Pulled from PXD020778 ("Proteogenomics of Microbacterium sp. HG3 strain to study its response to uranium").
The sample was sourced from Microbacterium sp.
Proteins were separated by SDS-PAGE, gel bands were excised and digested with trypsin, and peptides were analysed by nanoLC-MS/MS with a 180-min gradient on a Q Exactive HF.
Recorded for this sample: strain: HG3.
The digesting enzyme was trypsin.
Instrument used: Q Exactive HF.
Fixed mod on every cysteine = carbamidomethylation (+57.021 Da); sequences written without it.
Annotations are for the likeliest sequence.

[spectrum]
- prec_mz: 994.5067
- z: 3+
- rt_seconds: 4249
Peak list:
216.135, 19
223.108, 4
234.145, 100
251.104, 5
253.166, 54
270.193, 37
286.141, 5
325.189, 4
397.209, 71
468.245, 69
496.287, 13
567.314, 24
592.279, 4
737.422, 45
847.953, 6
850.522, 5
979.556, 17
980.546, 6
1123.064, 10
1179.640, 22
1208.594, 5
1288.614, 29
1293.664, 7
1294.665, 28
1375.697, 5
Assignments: 216.135 [y2-H2O], 223.108 [int SY-CO], 234.145 [y2], 251.104 [int SY], 253.166 [b2-NH3], 270.193 [b2], 286.141 [int DGI], 397.209 [y3], 468.245 [y4], 496.287 [b4], 567.314 [y5], 850.522 [b7], 979.556 [b8], 1179.640 [b10], 1288.614 [y11], 1294.665 [b11]
Peptide: LRPEQLIEAEDRKDWSYDGIVAYSK [99%]
PTMs: none
Molecular formula: C133H205N35O43
Intensity explained: 85%
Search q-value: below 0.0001
Precursor neutral mass: 2980.498 Da
Order not shown by the fragments: L1-R2, P3-E4, Q5-I7, A9-E10, R12-D14, W15-I20, S24-K25